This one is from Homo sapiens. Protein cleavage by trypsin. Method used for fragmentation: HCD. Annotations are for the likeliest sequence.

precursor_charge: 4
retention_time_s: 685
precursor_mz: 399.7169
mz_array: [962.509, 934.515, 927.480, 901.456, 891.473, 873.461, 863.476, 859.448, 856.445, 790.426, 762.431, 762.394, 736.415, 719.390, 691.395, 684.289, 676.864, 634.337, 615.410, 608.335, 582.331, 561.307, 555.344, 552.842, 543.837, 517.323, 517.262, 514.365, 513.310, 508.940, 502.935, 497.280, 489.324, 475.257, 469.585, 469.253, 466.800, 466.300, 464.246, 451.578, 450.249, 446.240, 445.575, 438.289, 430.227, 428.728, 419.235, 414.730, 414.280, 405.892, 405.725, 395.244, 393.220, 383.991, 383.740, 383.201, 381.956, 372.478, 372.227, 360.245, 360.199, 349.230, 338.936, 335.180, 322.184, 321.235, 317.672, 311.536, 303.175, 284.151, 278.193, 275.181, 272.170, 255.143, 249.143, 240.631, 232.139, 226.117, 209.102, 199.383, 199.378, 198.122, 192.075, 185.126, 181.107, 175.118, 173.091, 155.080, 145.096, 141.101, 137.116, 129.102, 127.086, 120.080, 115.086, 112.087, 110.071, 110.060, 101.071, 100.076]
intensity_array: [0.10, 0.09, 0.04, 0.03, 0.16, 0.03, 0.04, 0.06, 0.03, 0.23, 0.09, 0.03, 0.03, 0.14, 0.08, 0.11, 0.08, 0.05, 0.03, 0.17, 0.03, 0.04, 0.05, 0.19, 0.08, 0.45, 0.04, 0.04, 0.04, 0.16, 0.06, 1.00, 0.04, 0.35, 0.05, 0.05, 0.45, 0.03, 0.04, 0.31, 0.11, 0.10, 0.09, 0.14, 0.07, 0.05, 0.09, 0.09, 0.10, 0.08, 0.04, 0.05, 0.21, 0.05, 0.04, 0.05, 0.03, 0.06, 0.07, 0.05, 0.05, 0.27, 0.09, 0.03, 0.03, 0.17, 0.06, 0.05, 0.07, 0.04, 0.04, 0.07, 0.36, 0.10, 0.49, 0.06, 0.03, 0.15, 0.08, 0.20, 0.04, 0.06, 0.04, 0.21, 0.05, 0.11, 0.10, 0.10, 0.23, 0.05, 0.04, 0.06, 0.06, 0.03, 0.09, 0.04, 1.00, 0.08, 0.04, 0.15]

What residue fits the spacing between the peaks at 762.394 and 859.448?
The spacing comes out at 97.054. That corresponds to proline (P), residue mass 97.053.

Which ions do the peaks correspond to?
[(175.118, "y1 +R"), (272.170, "y2 +P"), (497.280, "y4 +PQ"), (249.143, "y4^2"), (634.337, "y5 +H"), (317.672, "y5^2"), (762.394, "y7 +GA"), (859.448, "y8 +P"), (430.227, "y8^2"), (608.335, "y11^2 +TRV"), (405.892, "y11^3"), (676.864, "y12^2 +H"), (451.578, "y12^3"), (338.936, "y12^4"), (475.257, "y13^3 +A"), (508.940, "y14^3 +T"), (381.956, "y14^4"), (173.091, "b2 +AT"), (891.473, "b9"), (446.240, "b9^2"), (962.509, "b10 +A"), (255.143, "y2-NH3"), (383.201, "y3-NH3"), (240.631, "y4-NH3^2"), (155.080, "b2-H2O"), (226.117, "b3-H2O"), (719.390, "b7-H2O"), (360.199, "b7-H2O^2"), (873.461, "b9-H2O"), (145.096, "a2"), (863.476, "a9"), (934.515, "a10"), (181.107, "int. AH-CO"), (209.102, "int. AH"), (101.071, "imm. Q"), (110.071, "imm. H"), (112.087, "imm. R-NH3")]

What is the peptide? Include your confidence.
  ATAHTRVPGAHPQPR [99%]